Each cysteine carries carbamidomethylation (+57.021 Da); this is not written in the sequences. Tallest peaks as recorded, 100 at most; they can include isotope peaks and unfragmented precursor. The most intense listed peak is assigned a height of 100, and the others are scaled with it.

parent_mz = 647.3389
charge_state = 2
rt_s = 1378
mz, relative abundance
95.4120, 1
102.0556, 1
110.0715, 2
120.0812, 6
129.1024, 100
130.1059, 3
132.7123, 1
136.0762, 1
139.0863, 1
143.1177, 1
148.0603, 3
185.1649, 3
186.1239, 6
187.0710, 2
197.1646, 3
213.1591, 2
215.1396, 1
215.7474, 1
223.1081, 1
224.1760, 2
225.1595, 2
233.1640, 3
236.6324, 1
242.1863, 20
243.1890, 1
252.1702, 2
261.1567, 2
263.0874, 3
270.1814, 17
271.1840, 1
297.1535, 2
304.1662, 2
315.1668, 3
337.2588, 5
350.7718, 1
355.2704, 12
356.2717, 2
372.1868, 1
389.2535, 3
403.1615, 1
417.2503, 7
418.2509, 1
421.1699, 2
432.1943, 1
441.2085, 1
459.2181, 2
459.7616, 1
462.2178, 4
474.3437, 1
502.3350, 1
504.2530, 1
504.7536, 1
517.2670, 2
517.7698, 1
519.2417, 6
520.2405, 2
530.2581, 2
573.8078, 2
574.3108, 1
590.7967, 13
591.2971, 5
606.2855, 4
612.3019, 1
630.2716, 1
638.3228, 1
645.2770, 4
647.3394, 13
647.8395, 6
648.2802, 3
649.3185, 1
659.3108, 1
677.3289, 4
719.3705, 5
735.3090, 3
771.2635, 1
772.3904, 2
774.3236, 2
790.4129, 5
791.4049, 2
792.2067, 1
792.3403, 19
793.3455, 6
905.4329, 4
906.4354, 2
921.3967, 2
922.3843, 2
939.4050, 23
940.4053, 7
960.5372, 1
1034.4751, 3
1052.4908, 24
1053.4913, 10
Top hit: IKLFGSEGKADE (prob. 0.99)
Elemental formula: C57H92N14O20
Precursor mass error: +1.6 ppm
Matched intensity: 52%
Bond coverage: 9 of 11
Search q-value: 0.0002
Protein match: Fructose-1,6-bisphosphate aldolase, class II (fba, B0MEJ1)
Organism: Anaerostipes caccae
Neutral mass: 1292.663 Da
Order taken from the database: S6-E7, K9-A10
Fragment matches: 1052.49 [y10] | 939.41 [y9] | 242.19 [b2] | 792.34 [y8] | 590.80 [y11++] | 647.34 [p++] | 355.27 [b3] | 1053.49 [y10 M+1] | 940.41 [y9 M+1] | 647.84 [p++ M+1] | 519.24 [y5] | 793.35 [y8 M+1] | 120.08 [imm. F] | 186.12 [GK internal] | 337.26 [b3-H2O] | 591.30 [y11++ M+1] | 462.22 [y4] | 735.31 [y7] | 263.09 [y2] | 148.06 [y1] | 1034.48 [y10-H2O] | 389.25 [KLF internal] | 315.17 [EGK internal] | 774.32 [y8-H2O] | 921.40 [y9-H2O] | 297.15 [EGK-H2O internal] | 224.18 [b2-H2O] | 922.38 [y9-NH3] | 225.16 [b2-NH3] | 573.81 [b11++] | 187.07 [EG internal] | 356.27 [b3 M+1] | 520.24 [y5 M+1] | 421.17 [FGSE internal] | 243.19 [b2 M+1] | 574.31 [b11++ M+1] | 102.06 [imm. E] | 502.34 [b4] | 372.19 [GKAD internal] | 474.34 [a4] | 630.27 [y6-H2O]

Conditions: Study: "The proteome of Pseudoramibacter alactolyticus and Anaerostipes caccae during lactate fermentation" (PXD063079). The study's record names Anaerostipes caccae and Pseudoramibacter alactolyticus. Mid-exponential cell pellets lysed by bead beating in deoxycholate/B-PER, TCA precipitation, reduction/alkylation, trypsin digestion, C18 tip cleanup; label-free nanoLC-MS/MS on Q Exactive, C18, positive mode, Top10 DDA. Digestion protease: trypsin. Mass spectrometer Q Exactive, fragmentation HCD.